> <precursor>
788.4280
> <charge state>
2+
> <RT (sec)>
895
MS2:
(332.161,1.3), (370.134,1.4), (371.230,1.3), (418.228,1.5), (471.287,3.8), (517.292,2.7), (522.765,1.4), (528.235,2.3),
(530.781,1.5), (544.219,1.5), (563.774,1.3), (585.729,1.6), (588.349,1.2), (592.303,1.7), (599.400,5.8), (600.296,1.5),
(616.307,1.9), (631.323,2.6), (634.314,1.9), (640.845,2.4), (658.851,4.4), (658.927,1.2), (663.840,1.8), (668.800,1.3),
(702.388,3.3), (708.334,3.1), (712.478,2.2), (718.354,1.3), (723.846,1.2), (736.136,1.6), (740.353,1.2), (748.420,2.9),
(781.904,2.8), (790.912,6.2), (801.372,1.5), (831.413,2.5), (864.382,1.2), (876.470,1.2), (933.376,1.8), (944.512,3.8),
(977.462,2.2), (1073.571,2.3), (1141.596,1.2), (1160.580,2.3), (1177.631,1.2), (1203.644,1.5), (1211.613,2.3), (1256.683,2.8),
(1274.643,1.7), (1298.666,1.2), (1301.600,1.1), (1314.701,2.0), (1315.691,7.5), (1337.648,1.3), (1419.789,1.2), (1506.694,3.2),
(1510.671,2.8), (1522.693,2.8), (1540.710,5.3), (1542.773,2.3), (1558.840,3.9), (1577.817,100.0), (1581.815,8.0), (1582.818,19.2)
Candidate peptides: {"(cam)-VYSLNDDLKPAKR": 0.30}
Precursor neutral mass: 1574.841 Da
Annotated peaks: y_5 (599.400), b_5-H2O (616.307), b_5 (634.314), y_6 (712.478), b_7 (864.382), b_8 (977.462), y_11 (1256.683)

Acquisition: Sample origin: Homo sapiens. The proteins underwent trypsin digestion. MS used: maXis.